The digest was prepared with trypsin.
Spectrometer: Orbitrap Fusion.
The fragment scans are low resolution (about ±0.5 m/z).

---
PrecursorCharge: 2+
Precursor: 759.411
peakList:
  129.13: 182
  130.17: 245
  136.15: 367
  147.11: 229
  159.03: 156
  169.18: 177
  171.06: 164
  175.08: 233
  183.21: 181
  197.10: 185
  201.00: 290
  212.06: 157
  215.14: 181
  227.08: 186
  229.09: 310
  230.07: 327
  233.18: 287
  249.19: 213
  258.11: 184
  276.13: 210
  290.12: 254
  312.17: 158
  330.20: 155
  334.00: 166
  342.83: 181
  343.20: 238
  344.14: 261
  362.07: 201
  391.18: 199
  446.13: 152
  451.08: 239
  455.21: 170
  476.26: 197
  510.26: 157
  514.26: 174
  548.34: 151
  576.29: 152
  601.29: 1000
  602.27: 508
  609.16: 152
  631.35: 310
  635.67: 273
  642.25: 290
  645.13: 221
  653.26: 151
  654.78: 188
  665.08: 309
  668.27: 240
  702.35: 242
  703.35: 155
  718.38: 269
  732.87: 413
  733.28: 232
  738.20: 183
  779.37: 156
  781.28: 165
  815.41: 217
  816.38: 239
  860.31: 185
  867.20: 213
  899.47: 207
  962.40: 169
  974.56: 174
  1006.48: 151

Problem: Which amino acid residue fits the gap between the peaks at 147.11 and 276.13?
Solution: The step is 129.02; glutamate (E) has residue mass 129.04 and matches it.

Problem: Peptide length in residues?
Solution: 13 residues.

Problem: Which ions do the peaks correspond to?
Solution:
y1-H2O	129.13
y1	147.11
a2	201.00
b2	229.09
y2-H2O	258.11
y2	276.13
y5	601.29
y5 M+1	602.27
y7	815.41
b8-H2O	899.47
y8	962.40

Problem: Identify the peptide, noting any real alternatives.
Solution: IDLTLM(ox)TIPEVEK - firm, 98%

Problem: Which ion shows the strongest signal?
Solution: That peak, m/z 601.29, is y5: the last 5 residues (PEVEK), charge 1+.

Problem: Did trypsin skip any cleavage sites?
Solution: No, none.

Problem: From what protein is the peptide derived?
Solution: DUF2854 domain-containing protein (Tery_3542, Q10YP5), residues 173 to 185.